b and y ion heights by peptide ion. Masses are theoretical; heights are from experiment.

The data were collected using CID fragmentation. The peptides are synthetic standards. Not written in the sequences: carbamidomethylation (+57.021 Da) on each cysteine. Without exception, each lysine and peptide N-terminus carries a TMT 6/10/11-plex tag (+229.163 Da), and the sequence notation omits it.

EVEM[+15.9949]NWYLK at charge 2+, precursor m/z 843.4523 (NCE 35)
376.276|999 <y1>
489.360|500 <y2>
587.324|999 <b3>
652.423|999 <y3>

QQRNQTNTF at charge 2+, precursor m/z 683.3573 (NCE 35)
267.134|34 <y2>
358.229|172 <b1>
378.719|103 <b4^2+>
381.177|34 <y3>
442.749|103 <b5^2+>
482.225|34 <y4>
486.287|138 <b2>
493.272|241 <b6^2+>
550.294|999 <b7^2+>
600.818|551 <b8^2+>
610.283|999 <y5>
642.388|276 <b3>
724.326|69 <y6>
880.427|103 <y7>
884.490|138 <b5>
985.538|69 <b6>
1008.486|172 <y8>
1099.581|69 <b7>

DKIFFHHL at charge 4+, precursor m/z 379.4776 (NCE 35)
132.102|20 <y1>
203.614|10 <y3^2+>
269.161|100 <y2>
277.148|70 <y4^2+>
345.197|30 <b1>
350.682|230 <y5^2+>
351.731|659 <b2^2+>
390.904|10 <y7^3+>
406.220|150 <y3>
407.224|110 <y6^2+>
408.273|999 <b3^2+>
416.250|20 <b6^3+>
461.936|380 <b7^3+>
481.807|330 <b4^2+>
553.288|250 <y4>
555.342|50 <b5^2+>
623.871|290 <b6^2+>
700.357|100 <y5>
702.455|10 <b2>

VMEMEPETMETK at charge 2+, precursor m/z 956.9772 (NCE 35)
329.239|160 <b1>
376.276|200 <y1>
460.279|150 <b2>
477.323|170 <y2>
484.252|10 <y6^2+>
589.322|310 <b3>
597.300|20 <y8^2+>
606.366|90 <y3>
720.362|280 <b4>
727.341|30 <y10^2+>
737.406|90 <y4>
792.861|30 <y11^2+>
838.454|230 <y5>
849.405|819 <b5>
1064.550|999 <y7>
1075.500|70 <b7>
1176.548|90 <b8>
1193.592|140 <y8>
1307.588|30 <b9>
1324.633|270 <y9>
1436.631|120 <b10>
1453.675|80 <y10>
1537.679|60 <b11>
1584.716|220 <y11>

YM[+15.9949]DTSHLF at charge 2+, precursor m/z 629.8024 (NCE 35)
279.170|50 <y2>
416.229|30 <y3>
490.721|999 <b6^2+>
503.261|10 <y4>
547.263|809 <b7^2+>
604.309|90 <y5>
655.296|140 <b3>
756.344|40 <b4>
843.376|120 <b5>
866.371|10 <y7>
980.435|80 <b6>

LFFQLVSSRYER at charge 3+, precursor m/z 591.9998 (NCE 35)
175.119|60 <y1>
304.162|20 <y2>
343.254|60 <b1>
355.683|10 <y5^2+>
448.733|20 <y7^2+>
467.225|80 <y3>
490.323|210 <b2>
505.275|30 <y8^2+>
569.304|50 <y9^2+>
623.326|20 <y4>
637.391|190 <b3>
642.838|60 <y10^2+>
654.387|170 <b9^2+>
716.373|270 <y11^2+>
735.919|120 <b10^2+>
765.450|360 <b4>
797.390|40 <y6>
800.440|999 <b11^2+>
878.534|180 <b5>
896.458|20 <y7>
977.602|30 <b6>
1009.543|10 <y8>

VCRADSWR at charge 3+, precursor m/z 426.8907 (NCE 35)
175.119|160 <y1>
317.651|10 <y5^2+>
323.189|200 <b3^2+>
329.239|150 <b1>
358.707|20 <b4^2+>
361.198|60 <y2>
395.701|20 <y6^2+>
416.221|999 <b5^2+>
448.230|549 <y3>
459.737|190 <b6^2+>
475.717|40 <y7^2+>
489.269|120 <b2>
552.777|370 <b7^2+>
563.257|450 <y4>
634.294|140 <y5>
645.370|10 <b3>
918.466|10 <b6>

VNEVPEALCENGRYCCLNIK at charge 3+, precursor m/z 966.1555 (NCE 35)
329.239|60 <b1>
358.747|10 <y4^2+>
376.276|130 <y1>
443.282|70 <b2>
489.360|50 <y2>
572.324|410 <b3>
603.403|80 <y3>
671.393|400 <b4>
678.360|10 <y8^2+>
706.871|30 <y9^2+>
716.487|50 <y4>
763.892|240 <y10^2+>
768.445|20 <b5>
828.413|30 <y11^2+>
849.428|60 <b13^2+>
876.517|70 <y5>
897.488|120 <b6>
908.429|90 <y12^2+>
930.959|729 <b14^2+>
968.525|20 <b7>
1000.489|280 <y14^2+>
1010.975|30 <b15^2+>
1036.548|70 <y6>
1065.011|20 <y15^2+>
1081.609|80 <b8>
1090.990|40 <b16^2+>
1113.537|999 <y16^2+>
1147.532|40 <b17^2+>
1163.071|370 <y17^2+>
1199.611|70 <y7>
1204.553|220 <b18^2+>
1227.593|90 <y18^2+>
1241.640|20 <b9>
1261.095|140 <b19^2+>
1284.614|440 <y19^2+>
1355.713|20 <y8>
1370.682|829 <b10>
1412.734|10 <y9>
1484.725|20 <b11>
1526.777|20 <y10>

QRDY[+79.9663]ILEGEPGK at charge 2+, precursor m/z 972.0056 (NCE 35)
358.229|40 <b1>
376.276|200 <y1>
433.297|30 <y2>
514.330|80 <b2>
530.350|999 <y3>
614.302|10 <b7^2+>
629.357|330 <b3>
642.813|20 <b8^2+>
659.393|50 <y4>
707.334|20 <b9^2+>
715.344|20 <y10^2+>
716.414|470 <y5>
755.861|10 <b10^2+>
784.371|20 <b11^2+>
793.395|60 <y11^2+>
845.457|210 <y6>
872.386|50 <b4>
958.541|100 <y7>
985.471|50 <b5>
1071.625|60 <y8>
1098.555|100 <b6>
1227.597|310 <b7>
1284.619|40 <b8>
1314.654|190 <y9>
1413.661|539 <b9>
1429.681|50 <y10>
1567.735|40 <b11>
1585.782|20 <y11>

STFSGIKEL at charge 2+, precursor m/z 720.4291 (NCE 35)
317.202|130 <b1>
418.250|120 <b2>
562.332|10 <y8^2+>
565.318|150 <b3>
590.361|639 <b7^2+>
618.402|310 <y3>
652.350|170 <b4>
654.882|999 <b8^2+>
709.372|130 <b5>
731.486|60 <y4>
788.508|270 <y5>
822.456|200 <b6>
875.540|350 <y6>
1022.608|260 <y7>
1123.656|230 <y8>

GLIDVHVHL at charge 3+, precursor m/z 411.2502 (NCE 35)
132.102|40 <y1>
302.682|999 <y5^2+>
360.195|60 <y6^2+>
368.229|190 <y3>
400.276|150 <b2>
432.761|170 <b6^2+>
473.279|70 <y8^2+>
482.295|120 <b7^2+>
505.288|170 <y4>
513.360|80 <b3>
550.824|440 <b8^2+>
604.357|40 <y5>
628.387|689 <b4>
719.383|50 <y6>
727.455|90 <b5>
963.582|40 <b7>